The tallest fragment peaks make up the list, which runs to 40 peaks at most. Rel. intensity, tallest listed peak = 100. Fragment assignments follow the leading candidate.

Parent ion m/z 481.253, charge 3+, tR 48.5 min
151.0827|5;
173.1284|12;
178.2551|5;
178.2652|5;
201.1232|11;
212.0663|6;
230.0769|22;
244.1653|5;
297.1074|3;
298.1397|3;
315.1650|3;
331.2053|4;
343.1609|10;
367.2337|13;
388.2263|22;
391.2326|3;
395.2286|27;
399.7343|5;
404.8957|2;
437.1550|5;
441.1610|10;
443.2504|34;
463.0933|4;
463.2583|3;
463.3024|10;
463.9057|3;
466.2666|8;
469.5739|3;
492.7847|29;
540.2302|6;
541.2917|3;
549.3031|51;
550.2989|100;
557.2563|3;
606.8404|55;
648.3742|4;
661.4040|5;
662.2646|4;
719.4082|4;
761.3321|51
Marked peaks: {"b2-H2O": 212.0663, "b2": 230.0769, "a3": 315.1650, "y5^2+": 331.2053, "b3": 343.1609, "y6^2+": 399.7343, "y10^3+": 404.8957, "b4-NH3": 441.1610, "y7^2+": 443.2504, "y8^2+": 492.7847, "b5-NH3": 540.2302, "y9-H2O^2+": 541.2917, "y9^2+": 550.2989, "b5": 557.2563, "y10^2+": 606.8404, "y5": 661.4040}
Peptide: DNIDVSHPIIYR 0.99
Modified residues: none; Explained intensity: 53%; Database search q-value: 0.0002; Precursor neutral mass: 1440.737 Da
Looks chimeric with: ELAVASFPK [z=2] - y2 244.1653, y3 391.2326, y5 549.3031, y6 648.3742, y7 719.4082

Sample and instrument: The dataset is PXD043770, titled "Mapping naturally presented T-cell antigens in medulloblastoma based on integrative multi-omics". The origin of the sample is Homo sapiens. Experimental condition: material: brain tumor tissue; clinical group: medulloblastoma; extract: HLA class I immunoprecipitation (W6/32). The peptides under study were measured in the absence of a protease digestion step. Fragmentation: CID; instrument: Orbitrap Fusion Lumos.